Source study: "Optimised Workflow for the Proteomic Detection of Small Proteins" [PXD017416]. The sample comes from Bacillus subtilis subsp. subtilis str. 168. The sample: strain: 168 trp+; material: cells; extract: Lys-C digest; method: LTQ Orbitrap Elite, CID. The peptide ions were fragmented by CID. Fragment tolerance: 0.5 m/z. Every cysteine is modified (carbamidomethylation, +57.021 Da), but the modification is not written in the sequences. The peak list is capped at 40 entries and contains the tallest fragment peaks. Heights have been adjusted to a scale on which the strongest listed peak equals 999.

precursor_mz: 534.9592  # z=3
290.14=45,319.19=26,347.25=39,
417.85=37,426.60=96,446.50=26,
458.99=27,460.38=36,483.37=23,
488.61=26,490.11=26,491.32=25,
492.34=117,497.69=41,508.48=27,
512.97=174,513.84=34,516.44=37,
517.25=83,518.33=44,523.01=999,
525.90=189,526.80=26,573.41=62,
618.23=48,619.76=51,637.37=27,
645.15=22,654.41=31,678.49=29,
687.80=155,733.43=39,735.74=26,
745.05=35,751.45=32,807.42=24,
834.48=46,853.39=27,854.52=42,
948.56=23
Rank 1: EVAARGANTCIISLK, almost certain, 99%
PTMs: only the fixed ones
Calculated mass: 1601.8559 Da
Explained intensity: 24%
Observed mass: 1601.856 Da
Order not fixed by the main ion series: A3-A7, S13-K15
Matched peaks:
- 347.25: y3
- 417.85: y7^2+
- 426.60: b9-H2O^2+
- 460.38: y4
- 492.34: y14^3+
- 573.41: y5
- 637.37: b7-H2O
- 687.80: y13^2+
- 733.43: y6
- 834.48: y7
- 853.39: b9-NH3
- 948.56: y8